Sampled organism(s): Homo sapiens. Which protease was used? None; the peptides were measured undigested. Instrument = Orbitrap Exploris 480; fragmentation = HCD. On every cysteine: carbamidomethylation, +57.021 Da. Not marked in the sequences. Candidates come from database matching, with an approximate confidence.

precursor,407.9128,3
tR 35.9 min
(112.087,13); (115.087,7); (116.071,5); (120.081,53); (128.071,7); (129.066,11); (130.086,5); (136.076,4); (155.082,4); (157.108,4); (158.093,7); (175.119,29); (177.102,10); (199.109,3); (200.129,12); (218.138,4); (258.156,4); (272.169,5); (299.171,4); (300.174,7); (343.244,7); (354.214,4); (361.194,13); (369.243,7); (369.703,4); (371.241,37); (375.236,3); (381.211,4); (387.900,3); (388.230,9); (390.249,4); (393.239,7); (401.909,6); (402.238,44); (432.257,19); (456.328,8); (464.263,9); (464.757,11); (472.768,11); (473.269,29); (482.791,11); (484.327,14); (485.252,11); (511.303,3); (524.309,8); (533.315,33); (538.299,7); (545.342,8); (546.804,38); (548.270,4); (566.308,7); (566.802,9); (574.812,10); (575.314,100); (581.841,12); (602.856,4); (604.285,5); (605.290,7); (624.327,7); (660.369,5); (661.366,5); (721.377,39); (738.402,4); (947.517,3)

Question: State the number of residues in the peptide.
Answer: 9 amino acid residues.

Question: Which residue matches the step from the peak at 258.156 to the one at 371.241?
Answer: The observed gap, 113.085, agrees with the residue mass of leucine or isoleucine (L/I), 113.084.

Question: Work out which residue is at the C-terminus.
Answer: The residue is arginine (R).

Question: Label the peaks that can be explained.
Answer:
  175.119 y1
  485.252 y3
  738.402 y5
  369.703 y5++
  482.791 y7++
  533.315 y8++
  258.156 b2
  371.241 b3
  484.327 b4
  369.243 b6++
  524.309 b8++
  157.108 y1-H2O
  158.093 y1-NH3
  624.327 y4-NH3
  721.377 y5-NH3
  361.194 y5-NH3++
  354.214 b3-NH3
  343.244 a3
  456.328 a4
  401.909 prec-H2O+++
  402.238 prec-NH3+++
  112.087 immonium R-NH3
  120.081 immonium F
  136.076 immonium Y

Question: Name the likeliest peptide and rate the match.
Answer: RTLIPRYFR
Confidence: 0.99
Lower-ranked matches: nothing close

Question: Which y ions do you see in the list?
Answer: y1, y3, y5, y7 and y8.

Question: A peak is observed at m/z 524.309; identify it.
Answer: That's b8++ at m/z 524.309, in other words the first 8 residues (RTLIPRYF), charge 2+.